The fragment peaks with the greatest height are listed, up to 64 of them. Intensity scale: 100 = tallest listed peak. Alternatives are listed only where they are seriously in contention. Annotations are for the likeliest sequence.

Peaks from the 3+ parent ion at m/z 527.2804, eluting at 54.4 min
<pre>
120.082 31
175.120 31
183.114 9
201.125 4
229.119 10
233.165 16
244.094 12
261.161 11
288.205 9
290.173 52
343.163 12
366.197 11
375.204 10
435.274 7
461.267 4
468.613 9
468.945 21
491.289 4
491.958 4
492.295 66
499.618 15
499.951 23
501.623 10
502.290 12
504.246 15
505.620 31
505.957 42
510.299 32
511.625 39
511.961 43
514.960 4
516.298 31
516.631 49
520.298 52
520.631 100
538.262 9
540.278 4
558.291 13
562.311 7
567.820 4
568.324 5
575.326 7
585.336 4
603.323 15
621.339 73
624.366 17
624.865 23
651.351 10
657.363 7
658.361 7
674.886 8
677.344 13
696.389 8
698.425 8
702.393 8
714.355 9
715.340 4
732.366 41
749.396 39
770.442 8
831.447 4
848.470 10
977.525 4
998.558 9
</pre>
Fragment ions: [(120.082, "imm. F"), (175.120, "y1"), (233.165, "a2"), (261.161, "b2"), (288.205, "y2"), (343.163, "internal NEV"), (366.197, "y6-H2O++"), (375.204, "b3"), (435.274, "y3"), (492.295, "y4"), (504.246, "b4"), (575.326, "a5"), (603.323, "b5"), (621.339, "y5"), (714.355, "b6-H2O"), (715.340, "b6-NH3"), (732.366, "b6"), (749.396, "y6"), (831.447, "y7-NH3"), (848.470, "y7")]
Likeliest peptide: FLNEVEVQEGFLR [firm]
Modifications: none
Elemental formula: C72H110N18O22
Intensity explained: 35%
Backbone bonds with an ion: 11 of 12
Neutral mass: 1578.819 Da

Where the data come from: The specimen is from Homo sapiens. The peptide ions were fragmented by HCD.